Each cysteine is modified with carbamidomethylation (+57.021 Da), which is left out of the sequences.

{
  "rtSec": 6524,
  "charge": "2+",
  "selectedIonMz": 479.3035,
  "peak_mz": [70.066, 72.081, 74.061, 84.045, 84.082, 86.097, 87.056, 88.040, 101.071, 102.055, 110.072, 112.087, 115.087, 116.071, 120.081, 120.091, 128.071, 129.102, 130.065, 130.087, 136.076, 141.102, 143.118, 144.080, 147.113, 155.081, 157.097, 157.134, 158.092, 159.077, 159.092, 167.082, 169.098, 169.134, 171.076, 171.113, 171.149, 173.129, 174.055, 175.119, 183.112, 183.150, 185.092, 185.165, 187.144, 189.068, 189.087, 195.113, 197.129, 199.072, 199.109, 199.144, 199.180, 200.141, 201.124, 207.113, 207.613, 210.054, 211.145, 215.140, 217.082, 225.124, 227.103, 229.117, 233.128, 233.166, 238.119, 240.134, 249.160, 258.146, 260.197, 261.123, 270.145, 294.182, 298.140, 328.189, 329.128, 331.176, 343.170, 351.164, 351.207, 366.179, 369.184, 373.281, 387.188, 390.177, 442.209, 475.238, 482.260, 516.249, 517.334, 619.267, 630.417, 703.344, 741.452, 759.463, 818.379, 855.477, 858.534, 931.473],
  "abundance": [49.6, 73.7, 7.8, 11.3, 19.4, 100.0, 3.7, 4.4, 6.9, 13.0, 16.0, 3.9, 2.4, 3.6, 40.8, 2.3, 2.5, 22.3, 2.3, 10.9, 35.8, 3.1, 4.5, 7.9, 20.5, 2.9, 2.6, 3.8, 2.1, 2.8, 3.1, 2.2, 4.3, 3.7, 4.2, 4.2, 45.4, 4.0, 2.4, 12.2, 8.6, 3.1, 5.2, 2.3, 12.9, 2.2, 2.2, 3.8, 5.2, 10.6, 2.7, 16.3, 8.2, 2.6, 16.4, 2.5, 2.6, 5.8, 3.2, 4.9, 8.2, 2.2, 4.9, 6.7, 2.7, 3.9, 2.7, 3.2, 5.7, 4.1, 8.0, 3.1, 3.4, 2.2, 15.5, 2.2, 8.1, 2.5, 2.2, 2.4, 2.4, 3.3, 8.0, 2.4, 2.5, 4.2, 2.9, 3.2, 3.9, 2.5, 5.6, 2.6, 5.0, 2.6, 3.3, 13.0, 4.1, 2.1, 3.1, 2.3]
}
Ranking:
1) VVEIGSILK [99%]
Chemical formula: C44H80N10O13
Theoretical neutral mass: 956.5906 Da
Intensity explained: 45%
Observed mass: 956.592 Da
Annotation:
mz,ion
72.081,imm(V)
84.045,imm(E-H2O)
84.082,imm(K-NH3)
86.097,imm(L/I)
102.055,imm(E)
129.102,y1-H2O
130.087,y1-NH3
147.113,y1
171.149,a2
199.144,b2
240.134,int. IGS-H2O
258.146,int. IGS
260.197,y2
328.189,b3
373.281,y3
387.188,int. EIGS
517.334,y5
630.417,y6
741.452,y7-H2O
759.463,y7
858.534,y8

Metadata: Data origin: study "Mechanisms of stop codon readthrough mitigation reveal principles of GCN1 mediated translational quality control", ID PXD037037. Species listed for the study: Caenorhabditis elegans and Homo sapiens. For digestion, trypsin was used. Instrument and fragmentation method: Q Exactive HF, HCD.